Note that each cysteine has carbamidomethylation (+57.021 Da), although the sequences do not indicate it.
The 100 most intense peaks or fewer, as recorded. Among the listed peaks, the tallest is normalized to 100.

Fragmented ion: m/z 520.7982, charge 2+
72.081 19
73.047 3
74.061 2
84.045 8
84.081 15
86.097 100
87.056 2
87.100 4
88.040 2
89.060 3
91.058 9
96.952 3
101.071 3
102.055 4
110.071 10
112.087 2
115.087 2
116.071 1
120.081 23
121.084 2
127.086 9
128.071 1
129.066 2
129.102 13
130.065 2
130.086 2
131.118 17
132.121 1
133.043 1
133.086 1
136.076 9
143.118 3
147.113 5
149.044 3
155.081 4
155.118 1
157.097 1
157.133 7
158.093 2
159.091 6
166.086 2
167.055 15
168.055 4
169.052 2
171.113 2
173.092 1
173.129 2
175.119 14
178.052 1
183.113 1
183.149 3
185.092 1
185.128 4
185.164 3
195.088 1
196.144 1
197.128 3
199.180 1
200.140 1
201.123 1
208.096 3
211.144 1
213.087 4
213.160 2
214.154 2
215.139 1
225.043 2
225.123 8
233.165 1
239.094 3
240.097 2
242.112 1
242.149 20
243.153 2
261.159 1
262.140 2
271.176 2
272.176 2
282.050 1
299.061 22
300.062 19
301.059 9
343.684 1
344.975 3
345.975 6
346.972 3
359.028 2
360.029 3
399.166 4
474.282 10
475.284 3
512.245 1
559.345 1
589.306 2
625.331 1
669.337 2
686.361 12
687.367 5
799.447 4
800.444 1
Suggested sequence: LQLPDWLR
Posterior probability: 0.98
Alternative assignments: none found
Calculated mass: 1039.5815 Da
Precursor mass error: +0.4 ppm
Backbone bonds with an ion: 5 of 7
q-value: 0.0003
Observed mass: 1039.582 Da
Residues the ladder does not order: L1-Q2, W6-L7
Peaks accounted for: 175.119 = y1 | 474.282 = y3 | 589.306 = y4 | 686.361 = y5 | 343.684 = y5++ | 799.447 = y6 | 242.149 = b2 | 158.093 = y1-NH3 | 271.176 = y2-NH3 | 669.337 = y5-NH3 | 225.123 = b2-NH3 | 214.154 = a2 | 399.166 = internal PDW | 84.045 = imm Q-NH3 | 86.097 = imm L/I | 88.040 = imm D | 101.071 = imm Q | 112.087 = imm R-NH3 | 159.091 = imm W | 87.100 = imm L/I isotope | 243.153 = b2 isotope | 475.284 = y3 isotope | 687.367 = y5 isotope | 800.444 = y6 isotope

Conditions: Proteolysis was carried out with trypsin. Method used for fragmentation: HCD.